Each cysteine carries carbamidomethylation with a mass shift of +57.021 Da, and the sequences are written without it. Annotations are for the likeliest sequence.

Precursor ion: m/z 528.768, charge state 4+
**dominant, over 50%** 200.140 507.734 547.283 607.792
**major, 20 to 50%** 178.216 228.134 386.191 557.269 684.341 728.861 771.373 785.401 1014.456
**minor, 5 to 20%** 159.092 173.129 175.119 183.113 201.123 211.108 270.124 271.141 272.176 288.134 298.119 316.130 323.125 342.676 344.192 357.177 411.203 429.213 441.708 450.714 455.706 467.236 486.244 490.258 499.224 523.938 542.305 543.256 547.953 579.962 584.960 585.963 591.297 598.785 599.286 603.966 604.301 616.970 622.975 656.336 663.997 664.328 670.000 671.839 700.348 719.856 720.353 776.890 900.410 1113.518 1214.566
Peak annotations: 175.12 (y_1), 490.26 (y_4), 547.28 (y_5), 684.34 (y_6), 342.68 (y_6++), 771.37 (y_7), 386.19 (y_7++), 900.41 (y_8), 450.71 (y_8++), 1014.46 (y_9), 507.73 (y_9++), 1113.52 (y_10), 557.27 (y_10++), 1214.57 (y_11), 607.79 (y_11++), 728.86 (y_12++), 486.24 (y_12+++), 785.40 (y_13++), 523.94 (y_13+++), 585.96 (y_14+++), 228.13 (b_2), 357.18 (b_3), 543.26 (b_4), 656.34 (b_5), 441.71 (y_8-H2O++), 499.22 (y_9-NH3++), 598.79 (y_11-H2O++), 719.86 (y_12-H2O++), 720.35 (y_12-NH3++), 776.89 (y_13-NH3++), 211.11 (b_2-NH3), 200.14 (a_2), 173.13 (internal TV-CO), 183.11 (internal TV-H2O), 201.12 (internal TV), 288.13 (internal EW-CO), 298.12 (internal EW-H2O), 316.13 (internal EW), 344.19 (internal K[GG]T), 411.20 (internal LEW-H2O), 429.21 (internal LEW), 542.31 (internal WLK[GG]), 159.09 (immonium W), 599.29 (y_11-H2O++ isotope)
Proposed peptide: NLEWLK[GG]TVNESHGSVER 0.99
Formula: C90H142N28O31 | Cleavages seen: 13 of 16 | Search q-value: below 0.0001 | Protein: E3 ubiquitin-protein ligase RNF213 (RNF213, Q63HN8) | Protein positions: 1515-1531 | Observed mass: 2111.043 Da | Stretches of unproven order: N1-L2, S14-E16

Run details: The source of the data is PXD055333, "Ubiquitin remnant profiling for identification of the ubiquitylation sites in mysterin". Sample origin: Homo sapiens. Conditions of this sample: strain: HEK293T; material: cells; genotype: mysterin wild type overexpression; extract: K-ε-GG ubiquitin remnant peptide enrichment. Digest: trypsin. The mass spectrometer used was Orbitrap Fusion Lumos, with HCD as the fragmentation method.